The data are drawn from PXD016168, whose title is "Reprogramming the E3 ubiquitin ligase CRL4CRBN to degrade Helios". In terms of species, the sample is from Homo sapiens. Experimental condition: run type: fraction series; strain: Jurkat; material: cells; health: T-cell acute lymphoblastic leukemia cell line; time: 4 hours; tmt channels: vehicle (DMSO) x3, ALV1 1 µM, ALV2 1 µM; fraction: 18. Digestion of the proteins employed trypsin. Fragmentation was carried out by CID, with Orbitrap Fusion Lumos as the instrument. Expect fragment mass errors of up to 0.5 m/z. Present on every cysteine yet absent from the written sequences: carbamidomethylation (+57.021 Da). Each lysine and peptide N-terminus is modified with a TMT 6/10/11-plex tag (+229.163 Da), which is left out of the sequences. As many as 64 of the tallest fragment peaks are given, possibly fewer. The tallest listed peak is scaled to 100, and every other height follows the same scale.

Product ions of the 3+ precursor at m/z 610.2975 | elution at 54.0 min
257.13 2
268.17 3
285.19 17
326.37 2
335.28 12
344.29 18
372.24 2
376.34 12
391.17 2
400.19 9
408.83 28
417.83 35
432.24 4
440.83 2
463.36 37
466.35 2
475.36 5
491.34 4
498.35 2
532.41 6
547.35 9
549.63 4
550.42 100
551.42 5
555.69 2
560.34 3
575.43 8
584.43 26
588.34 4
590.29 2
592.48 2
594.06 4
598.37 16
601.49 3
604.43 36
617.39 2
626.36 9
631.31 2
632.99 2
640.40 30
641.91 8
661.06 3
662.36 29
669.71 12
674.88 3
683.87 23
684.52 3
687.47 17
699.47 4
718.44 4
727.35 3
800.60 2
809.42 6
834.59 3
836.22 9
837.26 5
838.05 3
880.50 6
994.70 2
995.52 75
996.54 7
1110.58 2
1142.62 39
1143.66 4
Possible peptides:
* SDDDFADFHSSK: confident
Modifications: only the fixed ones | Molecular formula: C74[13C]8H119N17[15N]2O28 | Calculated monoisotopic mass: 1827.8681 Da | Bond coverage: 10 of 11 | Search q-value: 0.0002 | Species: Homo sapiens
Assignments: 376.34 y1 +K; 463.36 y2 +S; 550.42 y3 +S; 687.47 y4 +H; 344.29 y4++; 834.59 y5 +F; 417.83 y5++; 475.36 y6++ +D; 584.43 y8++ +FA; 641.91 y9++ +D; 699.47 y10++ +D; 547.35 b3 +SDD; 662.36 b4 +D; 809.42 b5 +F; 880.50 b6 +A; 440.83 b6++; 995.52 b7 +D; 498.35 b7++; 1142.62 b8 +F; 640.40 b9++ +H; 683.87 b10++ +S; 727.35 b11++ +S; 532.41 y3-H2O; 575.43 y8-H2O++; 674.88 b10-H2O++; 604.43 p-H2O+++; 551.42 y3 isotope; 996.54 b7 isotope; 1143.66 b8 isotope